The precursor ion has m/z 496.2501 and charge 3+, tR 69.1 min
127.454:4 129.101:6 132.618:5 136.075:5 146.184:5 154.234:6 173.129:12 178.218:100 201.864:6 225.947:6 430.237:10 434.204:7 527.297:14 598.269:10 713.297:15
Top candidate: TGFLK(+114.04)IDEYMR (prob. 60%); or another sequence or form (prob. 40%)
Neutral mass: 1485.728 Da
Peak identities: 598.269 -> y4 | 713.297 -> y5 | 136.075 -> imm Y

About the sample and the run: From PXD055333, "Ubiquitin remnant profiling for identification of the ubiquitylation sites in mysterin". Taxon: Homo sapiens. Experimental condition: strain: HEK293T; material: cells; genotype: mysterin RING finger and RZ finger mutant (H4014N/H4509A) overexpression; extract: K-ε-GG ubiquitin remnant peptide enrichment. Protease: trypsin. Precursors were fragmented using HCD; instrument: Orbitrap Fusion Lumos.